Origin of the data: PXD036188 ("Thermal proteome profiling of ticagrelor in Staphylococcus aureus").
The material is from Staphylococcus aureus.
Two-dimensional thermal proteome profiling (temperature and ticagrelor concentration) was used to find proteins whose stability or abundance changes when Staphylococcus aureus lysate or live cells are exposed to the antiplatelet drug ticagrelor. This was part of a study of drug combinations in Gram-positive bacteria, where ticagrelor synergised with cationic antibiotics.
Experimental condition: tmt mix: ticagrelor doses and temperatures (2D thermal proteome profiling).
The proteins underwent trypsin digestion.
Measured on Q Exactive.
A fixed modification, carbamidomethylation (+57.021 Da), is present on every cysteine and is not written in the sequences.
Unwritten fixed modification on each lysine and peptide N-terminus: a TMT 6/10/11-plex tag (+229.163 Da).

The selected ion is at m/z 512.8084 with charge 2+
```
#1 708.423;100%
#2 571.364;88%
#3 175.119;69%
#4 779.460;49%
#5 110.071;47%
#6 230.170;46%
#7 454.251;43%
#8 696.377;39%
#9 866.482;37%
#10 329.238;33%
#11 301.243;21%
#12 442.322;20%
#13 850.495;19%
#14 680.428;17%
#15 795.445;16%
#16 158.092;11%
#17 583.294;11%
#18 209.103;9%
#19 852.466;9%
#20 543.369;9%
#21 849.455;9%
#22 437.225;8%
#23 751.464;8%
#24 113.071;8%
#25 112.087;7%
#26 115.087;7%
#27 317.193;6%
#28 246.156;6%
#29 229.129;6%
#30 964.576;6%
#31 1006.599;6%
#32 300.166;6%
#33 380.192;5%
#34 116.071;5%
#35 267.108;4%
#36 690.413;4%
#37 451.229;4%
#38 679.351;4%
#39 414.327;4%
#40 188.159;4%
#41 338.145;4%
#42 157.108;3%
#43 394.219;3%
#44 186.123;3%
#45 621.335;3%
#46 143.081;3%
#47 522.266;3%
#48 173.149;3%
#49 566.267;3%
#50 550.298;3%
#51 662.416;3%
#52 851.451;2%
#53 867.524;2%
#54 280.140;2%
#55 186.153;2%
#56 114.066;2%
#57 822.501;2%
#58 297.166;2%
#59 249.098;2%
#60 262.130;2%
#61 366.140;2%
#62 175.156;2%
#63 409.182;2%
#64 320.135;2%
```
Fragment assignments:
175.119	y1
246.156	y2
317.193	y3
454.251	y4
583.294	y5
696.377	y6
329.238	b1
442.322	b2
571.364	b3
708.423	b4
779.460	b5
850.495	b6
157.108	y1-18
158.092	y1-17
229.129	y2-17
300.166	y3-17
437.225	y4-17
566.267	y5-17
679.351	y6-17
690.413	b4-18
301.243	a1
414.327	a2
543.369	a3
680.428	a4
751.464	a5
822.501	a6
115.087	AA-28 internal
143.081	AA internal
209.103	HA internal
249.098	EH-18 internal
267.108	EH internal
280.140	HAA internal
320.135	EHA-18 internal
338.145	EHA internal
380.192	IEH internal
409.182	EHAA internal
451.229	IEHA internal
110.071	Imm-H
112.087	Imm-R-17
230.170	cleaved tag
Peptide call: VIEHAAR
Estimated probability: 99%
Mass error: -0.6 ppm | Bond coverage: 6 of 6 | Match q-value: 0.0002 | Source protein: Peptidyl-tRNA hydrolase (pth, Q6YP15) | Position in protein: 161-167 | Residues whose order the peaks leave open: none